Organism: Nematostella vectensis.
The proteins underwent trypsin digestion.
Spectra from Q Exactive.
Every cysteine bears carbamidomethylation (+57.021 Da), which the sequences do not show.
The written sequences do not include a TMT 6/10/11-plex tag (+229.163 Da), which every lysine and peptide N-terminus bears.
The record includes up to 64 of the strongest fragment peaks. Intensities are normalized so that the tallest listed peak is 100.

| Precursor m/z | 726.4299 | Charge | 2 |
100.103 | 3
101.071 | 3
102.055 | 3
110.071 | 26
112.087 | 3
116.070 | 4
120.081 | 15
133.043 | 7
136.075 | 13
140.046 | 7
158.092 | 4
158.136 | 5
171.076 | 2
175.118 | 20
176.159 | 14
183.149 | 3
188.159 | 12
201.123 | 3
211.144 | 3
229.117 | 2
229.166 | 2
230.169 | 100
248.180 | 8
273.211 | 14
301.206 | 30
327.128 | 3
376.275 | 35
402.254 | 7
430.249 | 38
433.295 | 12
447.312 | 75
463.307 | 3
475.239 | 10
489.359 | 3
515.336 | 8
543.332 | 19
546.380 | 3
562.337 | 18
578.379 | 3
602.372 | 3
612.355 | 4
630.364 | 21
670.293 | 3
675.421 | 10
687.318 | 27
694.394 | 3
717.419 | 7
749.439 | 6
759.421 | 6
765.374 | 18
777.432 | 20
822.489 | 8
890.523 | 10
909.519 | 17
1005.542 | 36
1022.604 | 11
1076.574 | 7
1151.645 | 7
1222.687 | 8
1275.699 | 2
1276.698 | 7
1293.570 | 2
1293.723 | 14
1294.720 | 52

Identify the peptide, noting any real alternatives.
AELSFIDAK [near certain, 99%]

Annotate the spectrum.
- 102.055: E immonium
- 120.081: F immonium
- 201.123: LS internal
- 229.117: ID internal
- 230.169: whole tag
- 273.211: a1
- 301.206: b1
- 376.275: y1
- 402.254: a2
- 430.249: b2
- 447.312: y2
- 515.336: a3
- 543.332: b3
- 562.337: y3
- 602.372: a4
- 612.355: b4-H2O
- 630.364: b4
- 675.421: y4
- 717.419: p-H2O^2
- 749.439: a5
- 759.421: b5-H2O
- 777.432: b5
- 822.489: y5
- 890.523: b6
- 909.519: y6
- 1005.542: b7
- 1022.604: y7
- 1076.574: b8
- 1151.645: y8

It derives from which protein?
RAD50-interacting protein 1 (NEMVEDRAFT_v1g113517, A7SCK8), residues 299 to 307.

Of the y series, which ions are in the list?
y1, y2, y3, y4, y5, y6, y7 and y8.

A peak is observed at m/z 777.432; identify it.
That peak, m/z 777.432, is b5: the first 5 residues (AELSF), charge 1+.